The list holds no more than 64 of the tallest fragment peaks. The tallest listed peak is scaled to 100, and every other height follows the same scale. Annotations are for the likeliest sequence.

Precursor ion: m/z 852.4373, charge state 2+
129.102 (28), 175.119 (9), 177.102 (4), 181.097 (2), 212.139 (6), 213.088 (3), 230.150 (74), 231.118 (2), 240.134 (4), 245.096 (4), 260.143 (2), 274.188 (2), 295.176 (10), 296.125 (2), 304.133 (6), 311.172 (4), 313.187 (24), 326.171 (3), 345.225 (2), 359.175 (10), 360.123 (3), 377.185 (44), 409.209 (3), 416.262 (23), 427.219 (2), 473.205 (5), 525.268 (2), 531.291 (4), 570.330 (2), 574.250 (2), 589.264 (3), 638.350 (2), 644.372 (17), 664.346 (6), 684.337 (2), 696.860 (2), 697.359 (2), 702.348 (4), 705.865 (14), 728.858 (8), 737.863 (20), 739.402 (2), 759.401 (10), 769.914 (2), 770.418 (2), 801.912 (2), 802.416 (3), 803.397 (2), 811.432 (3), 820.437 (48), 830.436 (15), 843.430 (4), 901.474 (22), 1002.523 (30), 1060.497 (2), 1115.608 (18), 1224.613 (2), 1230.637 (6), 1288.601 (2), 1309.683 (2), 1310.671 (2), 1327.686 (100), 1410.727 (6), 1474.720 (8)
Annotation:
mz,ion
1327.69,y13+
230.15,b2+
820.44,p-CH4SO++
377.19,b3+
1002.52,y10+
313.19,b3-CH4SO+
416.26,y4+
901.47,y9+
737.86,y14++
1115.61,y11+
644.37,y6+
830.44,y8+
705.87,y14-CH4SO++
759.40,y7+
359.18,b3-H2O+
175.12,y1+
728.86,y14-H2O++
1474.72,y14+
664.35,y13++
1410.73,y14-CH4SO+
212.14,b2-H2O+
1230.64,y12+
473.21,M(ox)PDL internal
843.43,p-H2O++
245.10,M(ox)P internal
702.35,b6+
531.29,y5+
589.26,b5+
360.12,M(ox)PD internal
213.09,PD internal
326.17,PDL internal
802.42,y15++ iso1
638.35,b6-CH4SO+
801.91,y15++
1060.50,b10+
770.42,y15-CH4SO++ iso1
684.34,b6-H2O+
525.27,b5-CH4SO+
769.91,y15-CH4SO++
739.40,b7-CH4SO+
1309.68,y13-H2O+
803.40,b7+
345.23,y3+
1288.60,b12+
1224.61,b12-CH4SO+
274.19,y2+
427.22,PDLT internal
Putative peptide: TKM(ox)PDLTAADLDAAVR
How sure: very strong, 99%
Next best: none
Mods: oxidation on M3
Chemical formula: C71H122N20O26S
Backbone bonds with an ion: 15 of 15
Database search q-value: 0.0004
Protein: Large ribosomal subunit protein uL11 (rplK, Q2SU15)
Stretches of unproven order: none

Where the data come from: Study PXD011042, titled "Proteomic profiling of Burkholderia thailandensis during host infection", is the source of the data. Organisms in this study: Homo sapiens and Burkholderia thailandensis. Click reaction with biotin-alkyne and streptavidin enrichment; short SDS-PAGE lane cut into 10 bands, in-gel trypsin digestion; nanoLC C18 coupled to Q Exactive, data-dependent top-15, label-free spectral counting. Conditions of this sample: extract: total lysate (input); fraction: gel band 10. The proteins underwent trypsin digestion. Acquisition was done on Q Exactive.